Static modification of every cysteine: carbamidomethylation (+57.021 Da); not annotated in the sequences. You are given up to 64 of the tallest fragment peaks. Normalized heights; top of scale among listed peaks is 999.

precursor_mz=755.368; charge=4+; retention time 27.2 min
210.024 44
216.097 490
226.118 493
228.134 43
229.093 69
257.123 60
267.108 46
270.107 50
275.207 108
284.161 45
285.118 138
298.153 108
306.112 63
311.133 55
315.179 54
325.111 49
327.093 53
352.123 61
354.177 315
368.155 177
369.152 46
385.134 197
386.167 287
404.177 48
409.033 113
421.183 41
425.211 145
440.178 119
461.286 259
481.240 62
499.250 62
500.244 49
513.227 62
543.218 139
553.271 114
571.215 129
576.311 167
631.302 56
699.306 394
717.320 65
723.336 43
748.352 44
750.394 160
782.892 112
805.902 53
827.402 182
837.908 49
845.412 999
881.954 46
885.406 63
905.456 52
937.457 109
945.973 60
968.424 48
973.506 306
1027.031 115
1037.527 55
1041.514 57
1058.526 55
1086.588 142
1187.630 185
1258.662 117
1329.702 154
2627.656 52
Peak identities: b2 at 216.097, PQ internal at 226.118, IN internal at 228.134, NN internal at 229.093, QQ internal at 257.123, PGD internal at 270.107, y2 at 275.207, b3-H2O at 285.118, SM(+15.99)A internal at 306.112, WK internal at 315.179, PQQ internal at 354.177, PGDD internal at 385.134, b4-H2O at 386.167, b4 at 404.177, PQQA internal at 425.211, y3 at 461.286, b5-H2O at 499.250, PQQAQ internal at 553.271, PGDDW internal at 571.215, y4 at 576.311, b6 at 631.302, PGDDWK internal at 699.306, y6 at 748.352, y7-H2O at 827.402, y15-NH3^2 at 837.908, y7 at 845.412, y16^2 at 881.954, b9-H2O at 885.406, y17-NH3^2 at 937.457, y17^2 at 945.973, y8 at 973.506, y19^2 at 1058.526, y9 at 1086.588, y10 at 1187.630, y11 at 1258.662, y12 at 1329.702
Candidates:
#1 NTSTINNGTPQQAQSM(+15.99)AATIKPGDDWKK (prob. 99%)
Chemical formula: C126H204N38O46S
Species: Mus musculus
Order not shown by the fragments: N1-T2, S3-T4, I5-N6, N7-T9, P10-Q11, A13-M16, G23-D24

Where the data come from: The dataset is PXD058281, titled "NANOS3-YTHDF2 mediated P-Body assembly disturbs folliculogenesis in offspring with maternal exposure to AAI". The sample under study is from Mus musculus. Conditions of this sample: extract: DDX6 immunoprecipitation. The peptides come from proteins digested with trypsin. Which instrument and fragmentation? Q Exactive HF and HCD.